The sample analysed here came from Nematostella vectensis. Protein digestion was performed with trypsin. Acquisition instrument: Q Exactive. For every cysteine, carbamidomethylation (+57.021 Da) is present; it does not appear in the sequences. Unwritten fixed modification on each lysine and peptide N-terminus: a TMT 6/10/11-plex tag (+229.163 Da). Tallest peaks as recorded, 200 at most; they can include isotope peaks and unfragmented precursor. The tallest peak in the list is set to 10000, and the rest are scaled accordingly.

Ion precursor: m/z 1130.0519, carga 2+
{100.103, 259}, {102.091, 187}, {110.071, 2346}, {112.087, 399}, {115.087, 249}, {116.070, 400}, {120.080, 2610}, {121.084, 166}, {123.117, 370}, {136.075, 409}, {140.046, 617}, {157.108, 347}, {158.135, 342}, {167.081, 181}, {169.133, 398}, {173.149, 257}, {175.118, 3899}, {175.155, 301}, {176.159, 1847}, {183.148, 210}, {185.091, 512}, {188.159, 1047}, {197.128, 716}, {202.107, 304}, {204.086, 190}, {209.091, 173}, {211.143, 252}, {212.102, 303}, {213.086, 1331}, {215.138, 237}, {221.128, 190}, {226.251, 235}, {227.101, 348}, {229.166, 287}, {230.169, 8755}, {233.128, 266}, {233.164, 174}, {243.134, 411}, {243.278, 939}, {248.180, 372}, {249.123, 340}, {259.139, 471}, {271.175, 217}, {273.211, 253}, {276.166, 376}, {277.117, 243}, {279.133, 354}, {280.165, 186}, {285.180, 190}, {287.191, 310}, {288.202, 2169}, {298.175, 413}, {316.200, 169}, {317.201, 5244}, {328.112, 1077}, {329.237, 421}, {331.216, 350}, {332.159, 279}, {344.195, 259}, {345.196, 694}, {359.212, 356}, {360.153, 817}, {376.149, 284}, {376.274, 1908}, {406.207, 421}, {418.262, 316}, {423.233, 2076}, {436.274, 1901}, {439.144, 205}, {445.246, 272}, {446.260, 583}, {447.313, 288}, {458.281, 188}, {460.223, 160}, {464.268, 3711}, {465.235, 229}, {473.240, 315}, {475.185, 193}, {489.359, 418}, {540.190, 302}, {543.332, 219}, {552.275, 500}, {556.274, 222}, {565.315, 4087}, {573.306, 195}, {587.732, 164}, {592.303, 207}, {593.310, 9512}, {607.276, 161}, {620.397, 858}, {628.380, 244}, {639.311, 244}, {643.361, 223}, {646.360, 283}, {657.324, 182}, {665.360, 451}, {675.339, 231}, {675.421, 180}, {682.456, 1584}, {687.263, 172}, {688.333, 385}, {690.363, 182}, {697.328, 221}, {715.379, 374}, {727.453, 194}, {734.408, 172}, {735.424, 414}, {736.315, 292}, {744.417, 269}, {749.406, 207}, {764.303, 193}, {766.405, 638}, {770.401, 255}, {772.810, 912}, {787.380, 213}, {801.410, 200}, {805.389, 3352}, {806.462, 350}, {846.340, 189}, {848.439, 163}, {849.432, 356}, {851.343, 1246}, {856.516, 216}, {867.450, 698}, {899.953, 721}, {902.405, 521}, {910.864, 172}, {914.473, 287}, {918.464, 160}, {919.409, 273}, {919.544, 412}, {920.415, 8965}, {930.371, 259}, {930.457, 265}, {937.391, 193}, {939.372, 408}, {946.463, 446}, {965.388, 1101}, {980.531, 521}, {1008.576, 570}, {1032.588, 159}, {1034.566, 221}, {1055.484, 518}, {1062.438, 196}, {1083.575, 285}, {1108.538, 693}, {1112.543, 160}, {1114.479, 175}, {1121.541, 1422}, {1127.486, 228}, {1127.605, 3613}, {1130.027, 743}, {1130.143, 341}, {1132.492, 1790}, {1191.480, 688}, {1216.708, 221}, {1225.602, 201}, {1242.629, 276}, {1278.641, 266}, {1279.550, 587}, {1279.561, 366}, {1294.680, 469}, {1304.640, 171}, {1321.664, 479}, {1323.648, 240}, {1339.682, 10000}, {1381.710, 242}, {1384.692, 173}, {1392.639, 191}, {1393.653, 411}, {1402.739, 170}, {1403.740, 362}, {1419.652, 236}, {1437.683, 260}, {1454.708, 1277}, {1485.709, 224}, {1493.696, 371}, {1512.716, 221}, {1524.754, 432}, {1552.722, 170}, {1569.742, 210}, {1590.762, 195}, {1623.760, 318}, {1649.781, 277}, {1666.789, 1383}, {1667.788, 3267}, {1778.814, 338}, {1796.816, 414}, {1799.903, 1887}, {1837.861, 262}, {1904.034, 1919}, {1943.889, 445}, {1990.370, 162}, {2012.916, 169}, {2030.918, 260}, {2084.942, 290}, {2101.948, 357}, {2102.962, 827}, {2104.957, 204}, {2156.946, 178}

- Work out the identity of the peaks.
  y1 at 175.118, y2 at 276.166, y3 at 423.233, y4 at 552.275, y5 at 665.360, y6 at 766.405, y7 at 867.450, y8 at 980.531, y9 at 1127.605, y10 at 1242.629, y11 at 1339.682, y12 at 1454.708, y13 at 1569.742, y14 at 1666.789, b1 at 317.201, b2 at 464.268, b3 at 593.310, b4 at 690.363, b5 at 805.389, b6 at 920.415, b8 at 1132.492, b9 at 1279.561, b10 at 1392.639, b11 at 1493.696, y1-H2O at 157.108, y2-NH3 at 259.139, y3-NH3 at 406.207, y10-NH3 at 1225.602, y11-H2O at 1321.664, y12-NH3 at 1437.683, y13-NH3 at 1552.722, y15-NH3 at 1778.814, b2-H2O at 446.260, b5-H2O at 787.380, b6-H2O at 902.405, b8-H2O at 1114.479, a2 at 436.274, a3 at 565.315, prec-NH3++ at 1121.541, internal PD-CO at 185.091, internal LT-H2O at 197.128, internal EP-H2O at 209.091, internal PD at 213.086, internal LT at 215.138, internal FT-CO at 221.128, internal EP at 227.101, internal LE at 243.134, internal FT at 249.123, internal FE at 277.117, internal PDD at 328.112, internal PDF at 360.153, internal PDFL at 473.240, internal PDDPD at 540.190, internal PDDPDF at 687.263, immonium R-NH3 at 112.087, immonium F at 120.080, intact tag at 230.169, immonium F M+1 at 121.084

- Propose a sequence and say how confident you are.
  SFEPDDPDFLTTLEFTR
Posterior probability: 0.99
Alternatives: none in contention